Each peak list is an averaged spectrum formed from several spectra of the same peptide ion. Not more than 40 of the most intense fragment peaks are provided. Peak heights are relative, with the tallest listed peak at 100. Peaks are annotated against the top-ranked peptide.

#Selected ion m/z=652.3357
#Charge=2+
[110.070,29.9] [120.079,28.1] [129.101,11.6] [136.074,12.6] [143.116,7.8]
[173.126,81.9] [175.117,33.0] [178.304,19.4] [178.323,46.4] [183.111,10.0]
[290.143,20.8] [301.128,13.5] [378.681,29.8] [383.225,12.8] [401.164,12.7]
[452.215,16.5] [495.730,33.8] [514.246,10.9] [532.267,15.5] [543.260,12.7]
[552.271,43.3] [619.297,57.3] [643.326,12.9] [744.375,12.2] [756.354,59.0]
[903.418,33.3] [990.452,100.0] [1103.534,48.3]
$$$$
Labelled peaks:
  175.117 y1
  290.143 y2
  532.267 y4
  619.297 y5
  756.354 y6
  378.681 y6(2+)
  903.418 y7
  452.215 y7(2+)
  990.452 y8
  495.730 y8(2+)
  1103.534 y9
  552.271 y9(2+)
  183.111 b2-H2O
  383.225 b4-H2O
  173.126 a2
  643.326 p-H2O(2+)
  110.070 imm(H)
  120.079 imm(F)
Candidate sequences:
  SIISFHSLEDR, 99%
Modified residues: none | Molecular formula: C57H90N16O19 | Calculated monoisotopic mass: 1302.6568 Da | Matched intensity: 81% | Organism: Escherichia coli | Order taken from the database: S1-I2, L8-E9

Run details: The analysed material came from Escherichia coli. Method used for fragmentation: HCD.